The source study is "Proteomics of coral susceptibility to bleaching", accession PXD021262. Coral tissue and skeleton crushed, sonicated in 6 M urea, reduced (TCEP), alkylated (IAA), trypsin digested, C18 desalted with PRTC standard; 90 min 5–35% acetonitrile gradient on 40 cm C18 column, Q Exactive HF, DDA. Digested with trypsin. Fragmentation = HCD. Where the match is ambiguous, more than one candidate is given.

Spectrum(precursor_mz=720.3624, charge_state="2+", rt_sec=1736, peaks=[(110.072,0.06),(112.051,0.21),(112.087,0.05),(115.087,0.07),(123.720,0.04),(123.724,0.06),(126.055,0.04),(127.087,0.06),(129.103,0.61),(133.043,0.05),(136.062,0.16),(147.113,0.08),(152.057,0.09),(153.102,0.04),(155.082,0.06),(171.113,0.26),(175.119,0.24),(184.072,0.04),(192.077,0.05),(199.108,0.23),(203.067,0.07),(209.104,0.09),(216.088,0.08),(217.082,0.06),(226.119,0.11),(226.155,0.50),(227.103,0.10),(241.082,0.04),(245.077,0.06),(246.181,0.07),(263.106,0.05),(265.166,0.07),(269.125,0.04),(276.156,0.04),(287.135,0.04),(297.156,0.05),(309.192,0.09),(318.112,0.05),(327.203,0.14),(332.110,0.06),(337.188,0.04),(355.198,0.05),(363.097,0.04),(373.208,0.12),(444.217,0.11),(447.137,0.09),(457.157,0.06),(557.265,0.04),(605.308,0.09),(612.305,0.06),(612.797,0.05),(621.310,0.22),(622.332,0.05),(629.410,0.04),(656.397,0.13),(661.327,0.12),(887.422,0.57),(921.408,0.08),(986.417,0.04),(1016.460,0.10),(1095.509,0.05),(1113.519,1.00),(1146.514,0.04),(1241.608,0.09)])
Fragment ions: 112.087: R-NH3 immonium, 171.113: a2, 175.119: y1, 199.108: b2, 217.082: internal-ES, 226.155: internal-PK, 227.103: internal-PE, 309.192: b3-H2O, 327.203: b3, 337.188: internal-KPE-H2O, 355.198: internal-KPE, 444.217: y8(2+), 557.265: y10(2+), 612.305: y11-H2O(2+), 612.797: y11-NH3(2+), 621.310: y11(2+), 661.327: y6, 887.422: y8, 1016.460: y9, 1095.509: y10-H2O, 1113.519: y10, 1241.608: y11
Peptide call: TPKPEPESNTPSR - 0.99
Modifications: none
Calculated monoisotopic mass: 1438.7052 Da
Explained intensity: 55%
Precursor neutral mass: 1438.710 Da
Residues the ladder does not order: T1-P2, P6-E7, S8-S12